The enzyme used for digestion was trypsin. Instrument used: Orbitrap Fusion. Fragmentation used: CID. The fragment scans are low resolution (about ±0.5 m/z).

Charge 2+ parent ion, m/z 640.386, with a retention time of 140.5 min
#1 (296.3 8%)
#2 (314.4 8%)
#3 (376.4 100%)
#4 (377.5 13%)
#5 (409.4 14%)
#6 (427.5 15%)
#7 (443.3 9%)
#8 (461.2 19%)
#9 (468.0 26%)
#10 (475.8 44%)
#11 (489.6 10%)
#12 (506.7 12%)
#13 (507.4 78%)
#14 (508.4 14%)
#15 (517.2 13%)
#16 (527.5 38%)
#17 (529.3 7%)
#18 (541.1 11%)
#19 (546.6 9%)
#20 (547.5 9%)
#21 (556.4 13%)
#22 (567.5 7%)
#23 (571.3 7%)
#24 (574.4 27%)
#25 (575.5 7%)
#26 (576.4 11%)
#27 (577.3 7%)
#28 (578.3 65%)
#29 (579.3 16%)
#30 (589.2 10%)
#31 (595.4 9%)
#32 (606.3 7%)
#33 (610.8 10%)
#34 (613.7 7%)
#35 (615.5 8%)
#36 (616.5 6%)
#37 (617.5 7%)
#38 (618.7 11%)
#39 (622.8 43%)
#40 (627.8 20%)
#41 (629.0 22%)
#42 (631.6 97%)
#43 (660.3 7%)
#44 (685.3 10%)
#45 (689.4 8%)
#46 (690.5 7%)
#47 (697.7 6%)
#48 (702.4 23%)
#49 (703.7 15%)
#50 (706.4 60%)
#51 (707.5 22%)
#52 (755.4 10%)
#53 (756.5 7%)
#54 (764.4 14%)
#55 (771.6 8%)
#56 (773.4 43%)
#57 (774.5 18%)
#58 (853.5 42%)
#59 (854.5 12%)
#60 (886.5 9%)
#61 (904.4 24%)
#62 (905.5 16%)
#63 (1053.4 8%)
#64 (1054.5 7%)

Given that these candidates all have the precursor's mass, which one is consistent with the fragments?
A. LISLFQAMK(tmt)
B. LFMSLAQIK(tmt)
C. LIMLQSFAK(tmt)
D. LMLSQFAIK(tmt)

Select A (LISLFQAMK(tmt)).

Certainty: 99%
Peak annotations: y1 at 376.4, prec-18^2 at 631.6, y2 at 507.4, y3 at 578.3, y4 at 706.4, b7 at 773.4, y5 at 853.5, y7^2 at 527.5, b5 at 574.4, b8 at 904.4, b6 at 702.4, y4 13C at 707.5, b7 13C at 774.5, y3 13C at 579.3, b8 13C at 905.5, y5^2 or b4 at 427.5, y2 13C at 508.4, b4-18 at 409.4, b5-18 at 556.4, y1 13C at 377.5, y5 13C at 854.5, b6-17 at 685.3, b8-18 at 886.5, b3-18 at 296.3, y4-17 at 689.4, b3 at 314.4, b5 13C at 575.5